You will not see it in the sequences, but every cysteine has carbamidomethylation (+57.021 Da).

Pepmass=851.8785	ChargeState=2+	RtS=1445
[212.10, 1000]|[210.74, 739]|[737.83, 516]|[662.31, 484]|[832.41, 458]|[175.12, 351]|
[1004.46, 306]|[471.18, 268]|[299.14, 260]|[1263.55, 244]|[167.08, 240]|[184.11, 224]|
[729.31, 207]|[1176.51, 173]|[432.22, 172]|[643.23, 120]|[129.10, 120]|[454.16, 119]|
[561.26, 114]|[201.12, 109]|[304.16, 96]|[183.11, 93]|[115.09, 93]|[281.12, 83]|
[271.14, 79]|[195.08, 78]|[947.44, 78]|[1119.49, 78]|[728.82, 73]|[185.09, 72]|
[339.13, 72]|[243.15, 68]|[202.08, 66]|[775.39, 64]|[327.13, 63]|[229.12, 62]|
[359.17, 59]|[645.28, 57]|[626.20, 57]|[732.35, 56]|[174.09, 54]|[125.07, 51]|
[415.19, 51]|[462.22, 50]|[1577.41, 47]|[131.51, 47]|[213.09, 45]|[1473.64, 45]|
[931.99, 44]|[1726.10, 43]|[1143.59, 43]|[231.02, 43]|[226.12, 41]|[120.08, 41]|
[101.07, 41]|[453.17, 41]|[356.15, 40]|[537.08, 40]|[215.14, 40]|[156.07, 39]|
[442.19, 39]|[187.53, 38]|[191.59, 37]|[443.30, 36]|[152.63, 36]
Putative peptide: LDPNSGDGDGITEQER, near certain
Modified residues: none
Formula: C67H107N21O31
Monoisotopic mass: 1701.7442 Da
Matched intensity: 68%
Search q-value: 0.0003
Protein: Uncharacterized protein (BOX15_Mlig010269g1, A0A267GGF7)
Residues: 9-24
Precursor neutral mass: 1701.742 Da
Stretches of unproven order: L1-D2, P3-N4
Peaks accounted for: {"y1": 175.12, "y2": 304.16, "y3": 432.22, "y4": 561.26, "y5": 662.31, "y6": 775.39, "y7": 832.41, "y8": 947.44, "y9": 1004.46, "y10": 1119.49, "y11": 1176.51, "y12": 1263.55, "y14(2+)": 737.83, "b2": 229.12, "y3-NH3": 415.19, "y5-NH3": 645.28, "y14-H2O(2+)": 728.82, "y14-NH3(2+)": 729.31, "a2": 201.12, "int. NS-CO": 174.09, "int. PN-CO": 184.11, "int. DP-CO": 185.09, "int. NS": 202.08, "int. PN": 212.10, "int. DP": 213.09, "int. IT": 215.14, "int. PNS-H2O": 281.12, "int. PNS": 299.14, "int. DPN": 327.13, "int. PNSG": 356.15, "int. PNSGD": 471.18, "immonium Q": 101.07}

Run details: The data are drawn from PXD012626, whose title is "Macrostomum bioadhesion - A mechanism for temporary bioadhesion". Origin (species): Macrostomum lignano. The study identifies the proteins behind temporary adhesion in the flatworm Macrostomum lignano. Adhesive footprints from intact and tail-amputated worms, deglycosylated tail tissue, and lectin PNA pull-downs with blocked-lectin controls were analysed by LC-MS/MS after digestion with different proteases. Footprint, tail tissue or PNA pull-down proteins reduced (DTT), alkylated (iodoacetamide), digested with trypsin, chymotrypsin, V8, LysC or LysN, ZipTip C18 cleanup; nano-HPLC C18 column coupled to Q Exactive. Sample conditions: strain: DV1. Proteins were subjected to digestion with trypsin. Instrument = Q Exactive; fragmentation = HCD.